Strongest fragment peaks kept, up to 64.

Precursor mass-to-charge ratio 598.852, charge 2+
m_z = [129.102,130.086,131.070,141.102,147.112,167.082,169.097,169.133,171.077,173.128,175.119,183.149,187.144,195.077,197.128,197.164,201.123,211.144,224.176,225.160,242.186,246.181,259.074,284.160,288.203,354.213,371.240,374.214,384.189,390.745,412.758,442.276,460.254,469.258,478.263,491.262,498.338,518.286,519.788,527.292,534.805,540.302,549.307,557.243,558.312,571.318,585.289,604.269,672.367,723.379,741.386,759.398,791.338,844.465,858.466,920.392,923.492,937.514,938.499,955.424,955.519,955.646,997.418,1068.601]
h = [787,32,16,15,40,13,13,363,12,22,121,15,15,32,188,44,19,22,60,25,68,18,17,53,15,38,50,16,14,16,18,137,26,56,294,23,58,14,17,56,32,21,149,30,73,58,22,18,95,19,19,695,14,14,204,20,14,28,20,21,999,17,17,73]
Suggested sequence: KLPVSTEAPVR, almost certain, 99%
Elemental formula: C53H93N15O16; Calculated mass: 1195.6925 Da; Intensity explained: 68%; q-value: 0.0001; From protein: CRAL-TRIO domain-containing protein (AXG93_725s1190, A0A176WE05); Residues: 725-735; Precursor neutral mass: 1195.689 Da; Residues whose order the peaks leave open: P9-V10
Peak annotations: {"internal AP-CO": 141.10, "internal AP": 169.10, "internal PV-CO": 169.13, "y1": 175.12, "internal LP-CO": 183.15, "internal PV": 197.13, "internal LP": 211.14, "b2-H2O": 224.18, "b2-NH3": 225.16, "b2": 242.19, "internal PVS": 284.16, "y3-NH3": 354.21, "y3": 371.24, "y4": 442.28, "y9-H2O^2": 469.26, "y9^2": 478.26, "y10^2": 534.81, "y5": 571.32, "internal PVSTEA": 585.29, "y6": 672.37, "y7-H2O": 741.39, "y7": 759.40, "y8": 858.47, "y9-H2O": 937.51, "y9-NH3": 938.50, "y9": 955.52, "y10": 1068.60}

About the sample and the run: Biological source: Marchantia polymorpha. The sample was digested using trypsin. Mass spectrometer Orbitrap Exploris 480, fragmentation HCD.